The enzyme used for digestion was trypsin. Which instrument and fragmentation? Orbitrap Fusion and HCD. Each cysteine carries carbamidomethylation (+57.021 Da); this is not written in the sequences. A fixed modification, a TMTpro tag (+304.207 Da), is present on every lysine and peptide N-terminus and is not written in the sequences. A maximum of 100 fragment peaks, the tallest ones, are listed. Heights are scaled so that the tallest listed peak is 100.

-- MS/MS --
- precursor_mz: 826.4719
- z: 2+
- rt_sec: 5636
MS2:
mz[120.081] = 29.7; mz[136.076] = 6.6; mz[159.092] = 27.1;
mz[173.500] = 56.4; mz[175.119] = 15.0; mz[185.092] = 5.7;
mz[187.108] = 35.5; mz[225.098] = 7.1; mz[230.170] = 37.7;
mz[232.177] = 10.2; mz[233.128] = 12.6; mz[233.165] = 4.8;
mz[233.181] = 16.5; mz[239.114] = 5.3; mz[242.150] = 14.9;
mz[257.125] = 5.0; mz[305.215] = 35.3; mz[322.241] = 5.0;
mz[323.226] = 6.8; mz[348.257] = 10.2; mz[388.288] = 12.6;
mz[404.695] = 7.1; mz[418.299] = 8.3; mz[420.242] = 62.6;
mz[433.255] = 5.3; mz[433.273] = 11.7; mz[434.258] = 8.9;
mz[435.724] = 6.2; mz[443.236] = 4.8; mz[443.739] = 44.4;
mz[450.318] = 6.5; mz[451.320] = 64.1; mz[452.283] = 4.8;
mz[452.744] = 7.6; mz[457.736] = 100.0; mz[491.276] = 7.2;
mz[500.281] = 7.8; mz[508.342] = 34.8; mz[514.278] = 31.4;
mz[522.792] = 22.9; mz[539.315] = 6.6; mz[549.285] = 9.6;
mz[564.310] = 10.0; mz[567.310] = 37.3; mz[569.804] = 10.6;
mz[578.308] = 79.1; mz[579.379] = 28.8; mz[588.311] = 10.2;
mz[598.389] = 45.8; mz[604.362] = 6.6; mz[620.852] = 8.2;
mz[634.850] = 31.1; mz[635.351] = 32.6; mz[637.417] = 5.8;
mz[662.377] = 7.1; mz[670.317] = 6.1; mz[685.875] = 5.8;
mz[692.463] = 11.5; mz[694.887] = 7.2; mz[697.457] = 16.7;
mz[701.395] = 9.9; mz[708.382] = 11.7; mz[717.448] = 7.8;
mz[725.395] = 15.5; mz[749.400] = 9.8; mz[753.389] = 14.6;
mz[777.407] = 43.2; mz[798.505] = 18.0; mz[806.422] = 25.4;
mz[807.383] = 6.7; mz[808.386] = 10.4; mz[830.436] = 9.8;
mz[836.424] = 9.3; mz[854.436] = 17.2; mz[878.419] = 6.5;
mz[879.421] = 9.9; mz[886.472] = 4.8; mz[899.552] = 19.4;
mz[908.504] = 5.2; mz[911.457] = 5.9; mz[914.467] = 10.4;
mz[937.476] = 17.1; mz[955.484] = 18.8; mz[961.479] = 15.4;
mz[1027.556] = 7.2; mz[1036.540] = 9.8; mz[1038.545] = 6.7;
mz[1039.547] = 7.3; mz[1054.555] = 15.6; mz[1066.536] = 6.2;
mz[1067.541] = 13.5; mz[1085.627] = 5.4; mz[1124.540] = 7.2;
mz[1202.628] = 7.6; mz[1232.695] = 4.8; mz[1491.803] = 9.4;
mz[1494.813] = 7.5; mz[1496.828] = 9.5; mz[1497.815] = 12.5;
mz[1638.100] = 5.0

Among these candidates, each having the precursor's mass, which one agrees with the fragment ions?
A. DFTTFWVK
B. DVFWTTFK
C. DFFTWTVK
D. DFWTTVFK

Which one? D, DFWTTVFK.

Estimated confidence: near certain, 99%
Assigned peaks:
y1	451.320
b1	420.242
y2	598.389
b2	567.310
cleaved tag	305.215
imm. F	120.081
imm. W	159.092
y5	899.552
b5	955.484
y4	798.505
b4	854.436
b5-18	937.476
y3	697.457
b6	1054.555
a3	725.395
b3	753.389
b6-18	1036.540
b4-18	836.424
a2	539.315
y6	1085.627
y7	1232.695